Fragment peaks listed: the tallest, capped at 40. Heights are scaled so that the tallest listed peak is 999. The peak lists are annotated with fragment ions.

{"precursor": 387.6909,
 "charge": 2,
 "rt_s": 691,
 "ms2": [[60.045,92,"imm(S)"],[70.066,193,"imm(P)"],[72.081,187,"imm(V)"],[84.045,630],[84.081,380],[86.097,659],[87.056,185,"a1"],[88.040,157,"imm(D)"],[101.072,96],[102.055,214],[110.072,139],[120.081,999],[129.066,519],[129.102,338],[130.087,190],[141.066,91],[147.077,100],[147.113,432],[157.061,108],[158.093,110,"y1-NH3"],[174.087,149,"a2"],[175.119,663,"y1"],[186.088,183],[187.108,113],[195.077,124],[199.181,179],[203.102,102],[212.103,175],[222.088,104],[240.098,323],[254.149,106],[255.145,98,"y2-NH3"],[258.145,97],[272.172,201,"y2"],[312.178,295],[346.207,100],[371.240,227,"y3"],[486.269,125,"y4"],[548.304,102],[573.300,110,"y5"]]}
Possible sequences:
1) NSSDVPR (99%)
Modified residues: none | Formula: C30H51N11O13 | Precursor mass error: +0.6 ppm | Share of listed intensity explained: 27% | Backbone bonds with an ion: 5 of 6 | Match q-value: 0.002

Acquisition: The study covers Caenorhabditis elegans and Homo sapiens. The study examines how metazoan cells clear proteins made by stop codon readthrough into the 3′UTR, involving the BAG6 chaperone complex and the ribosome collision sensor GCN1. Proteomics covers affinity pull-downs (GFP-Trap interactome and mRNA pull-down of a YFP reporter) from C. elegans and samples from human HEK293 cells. Proteolytic enzyme: trypsin. MS instrument: Q Exactive HF | fragmentation: HCD.